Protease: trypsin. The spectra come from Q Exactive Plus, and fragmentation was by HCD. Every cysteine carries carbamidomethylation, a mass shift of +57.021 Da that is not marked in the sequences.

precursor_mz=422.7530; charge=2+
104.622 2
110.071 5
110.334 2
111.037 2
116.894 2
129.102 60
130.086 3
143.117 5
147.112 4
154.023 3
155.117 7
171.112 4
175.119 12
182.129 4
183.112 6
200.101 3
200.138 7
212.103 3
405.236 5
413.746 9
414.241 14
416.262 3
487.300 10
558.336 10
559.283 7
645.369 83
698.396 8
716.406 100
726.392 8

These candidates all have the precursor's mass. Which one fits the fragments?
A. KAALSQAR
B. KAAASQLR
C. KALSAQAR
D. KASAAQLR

Candidate D, KASAAQLR. Per candidate, the matched b and y ions number 4 for A, 5 for B, 4 for C and 7 for D.

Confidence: 99%
Annotated peaks:
175.119,y1
182.129,b2-H2O
183.112,b2-NH3
200.101,internal-AQ
200.138,b2
413.746,precursor-H2O²⁺
414.241,precursor-NH3²⁺
416.262,y3
487.300,y4
558.336,y5
645.369,y6
698.396,y7-H2O
716.406,y7